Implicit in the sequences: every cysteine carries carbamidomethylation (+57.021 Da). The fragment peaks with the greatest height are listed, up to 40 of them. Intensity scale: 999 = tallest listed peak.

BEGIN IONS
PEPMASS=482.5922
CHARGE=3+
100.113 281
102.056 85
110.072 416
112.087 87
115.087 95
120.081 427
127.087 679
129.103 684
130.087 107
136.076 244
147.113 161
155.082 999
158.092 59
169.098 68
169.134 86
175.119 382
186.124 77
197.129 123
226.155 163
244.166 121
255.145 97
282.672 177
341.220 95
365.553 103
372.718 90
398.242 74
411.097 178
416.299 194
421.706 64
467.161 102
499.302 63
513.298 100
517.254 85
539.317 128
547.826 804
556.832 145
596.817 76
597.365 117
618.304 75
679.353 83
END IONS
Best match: GPVPQRS(ph)LDKLR (high)
Modifications: phosphorylation on S7 | Formula: C59H105N20O20P | Calculated mass: 1444.7552 Da | Intensity explained: 47% | Bonds covered: 4 of 11 | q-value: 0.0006 | Observed mass: 1444.755 Da
Peak assignments: 112.087 (R-17 immonium), 127.087 (a2), 155.082 (b2), 158.092 (y1-17), 169.134 (internal-PV-28), 175.119 (y1), 197.129 (internal-PV), 226.155 (a3), 416.299 (y3), 499.302 (y8-98^2+), 547.826 (y9-98^2+), 596.817 (y9^2+), 597.365 (y10-98^2+)

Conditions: The biological source of the sample is Neurospora crassa. Sample details: strain: FGSC 2489; genotype: wild type; medium: Vogel's salts, pre-grown on 2% sucrose; treatment: D-xylose; dose: 2 mM; time: 2 minute; extract: IMAC phosphopeptide enrichment. The peptides come from proteins digested with trypsin. Measurements were performed with Q Exactive as the instrument.